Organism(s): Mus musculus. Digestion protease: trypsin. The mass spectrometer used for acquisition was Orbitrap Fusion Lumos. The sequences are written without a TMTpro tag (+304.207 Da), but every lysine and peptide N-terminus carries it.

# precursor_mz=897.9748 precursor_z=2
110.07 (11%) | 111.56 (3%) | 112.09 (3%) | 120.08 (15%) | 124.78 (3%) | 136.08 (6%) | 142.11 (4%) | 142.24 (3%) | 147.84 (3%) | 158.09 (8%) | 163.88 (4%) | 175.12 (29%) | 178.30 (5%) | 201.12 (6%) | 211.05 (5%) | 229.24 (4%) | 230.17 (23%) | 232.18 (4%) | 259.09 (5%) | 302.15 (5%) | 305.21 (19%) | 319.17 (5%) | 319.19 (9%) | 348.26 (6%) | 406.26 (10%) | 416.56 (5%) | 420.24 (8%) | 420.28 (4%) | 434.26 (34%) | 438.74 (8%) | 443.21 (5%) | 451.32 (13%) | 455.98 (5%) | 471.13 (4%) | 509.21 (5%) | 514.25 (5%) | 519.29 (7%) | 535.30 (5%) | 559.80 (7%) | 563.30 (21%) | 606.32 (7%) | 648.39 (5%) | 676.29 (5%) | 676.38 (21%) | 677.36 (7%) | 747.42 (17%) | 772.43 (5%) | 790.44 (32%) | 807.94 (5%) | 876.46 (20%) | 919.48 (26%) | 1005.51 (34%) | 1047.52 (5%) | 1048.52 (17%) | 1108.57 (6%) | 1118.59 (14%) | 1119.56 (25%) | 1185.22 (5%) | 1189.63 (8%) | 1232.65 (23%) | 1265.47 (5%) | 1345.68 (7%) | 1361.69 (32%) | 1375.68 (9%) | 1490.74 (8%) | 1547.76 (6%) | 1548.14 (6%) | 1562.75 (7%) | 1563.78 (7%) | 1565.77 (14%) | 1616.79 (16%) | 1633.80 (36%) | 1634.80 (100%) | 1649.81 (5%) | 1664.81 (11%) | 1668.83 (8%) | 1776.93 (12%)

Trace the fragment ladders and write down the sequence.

From precursor m/z 897.9748 and charge 2+, the neutral mass comes to 1793.935 Da.

Take water plus a proton (19.018) as the start and read the y series from the C-terminus:
y1 175.12: +156.10 = R
y3 319.17: +144.05 = a gap that could be G + S
y5 519.29: +200.12 = a gap that could be L/I + S, or T + V
y6 606.32: +87.03 = S
y7 677.36: +71.04 = A
y8 790.44: +113.08 = L/I
y9 919.48: +129.04 = E
y10 1048.52: +129.04 = E
y11 1119.56: +71.04 = A
y12 1232.65: +113.09 = L/I
y13 1361.69: +129.04 = E
From the final y ion to the full peptide (MH+): 433.25 = E with the terminal +304.21

We read the b series from the N-terminus, starting from a proton (1.007):
b1 434.26: +433.25 = E with the terminal +304.21
b2 563.30: +129.04 = E
b3 676.38: +113.08 = L/I
b4 747.42: +71.04 = A
b5 876.46: +129.04 = E
b6 1005.51: +129.05 = E
b7 1118.59: +113.08 = L/I
b8 1189.63: +71.04 = A

Combined: EELAEELAS<200.12><144.05>R. These steps give only the mass of each gap. Read L as L or I.

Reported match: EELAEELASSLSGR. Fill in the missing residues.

The gap of 200.12 is SL, calculated 200.116.
The gap of 144.05 is SG, calculated 144.053.
Peptide mass: 1793.933 Da (calculated).

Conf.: 0.99
Peak assignments: 175.12 [y1 +R], 319.17 [y3 +SG], 519.29 [y5 +SL], 606.32 [y6 +S], 677.36 [y7 +A], 790.44 [y8 +L], 919.48 [y9 +E], 1048.52 [y10 +E], 1119.56 [y11 +A], 1232.65 [y12 +L], 1361.69 [y13 +E], 434.26 [b1 +E], 563.30 [b2 +E], 676.38 [b3 +L], 747.42 [b4 +A], 876.46 [b5 +E], 1005.51 [b6 +E], 1118.59 [b7 +L], 1189.63 [b8 +A], 158.09 [y1-NH3], 302.15 [y3-NH3], 772.43 [y8-H2O], 1345.68 [b10-H2O], 406.26 [a1], 535.30 [a2], 648.39 [a3], 201.12 [internal SL], 259.09 [internal EE], 443.21 [internal ELAE], 112.09 [imm. R-NH3], 305.21 [tag ion]